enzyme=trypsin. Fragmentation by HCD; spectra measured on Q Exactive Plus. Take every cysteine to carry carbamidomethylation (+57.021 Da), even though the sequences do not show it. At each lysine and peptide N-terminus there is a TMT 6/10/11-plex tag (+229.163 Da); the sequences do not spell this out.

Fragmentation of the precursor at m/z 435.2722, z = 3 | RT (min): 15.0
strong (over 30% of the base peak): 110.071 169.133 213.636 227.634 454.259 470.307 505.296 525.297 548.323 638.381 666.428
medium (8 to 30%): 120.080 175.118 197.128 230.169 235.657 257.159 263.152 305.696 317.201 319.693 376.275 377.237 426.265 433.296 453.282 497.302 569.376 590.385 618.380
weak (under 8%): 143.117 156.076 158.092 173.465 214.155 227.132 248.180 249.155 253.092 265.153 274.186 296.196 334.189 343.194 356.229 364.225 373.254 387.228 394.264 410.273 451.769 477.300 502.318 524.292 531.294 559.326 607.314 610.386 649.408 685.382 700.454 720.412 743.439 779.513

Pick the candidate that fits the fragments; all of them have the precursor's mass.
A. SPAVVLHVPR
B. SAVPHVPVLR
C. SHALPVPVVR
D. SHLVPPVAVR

Candidate C, SHALPVPVVR. How many b and y ions does each candidate match? 2 for A, 2 for B, 15 for C and 5 for D.

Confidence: 99%
Marked peaks:
ion	m/z
immonium H	110.071
y1-NH3	158.092
internal PV-CO	169.133
y1	175.118
internal PV	197.128
b2²⁺	227.634
cleaved tag	230.169
y4²⁺	235.657
y2-NH3	257.159
b3²⁺	263.152
y2	274.186
internal VPV	296.196
b1	317.201
b4²⁺	319.693
y3-NH3	356.229
y3	373.254
a2	426.265
y4-NH3	453.282
b2	454.259
y4	470.307
a3	497.302
b3	525.297
y5	569.376
a4	610.386
b4	638.381
y6	666.428
y7	779.513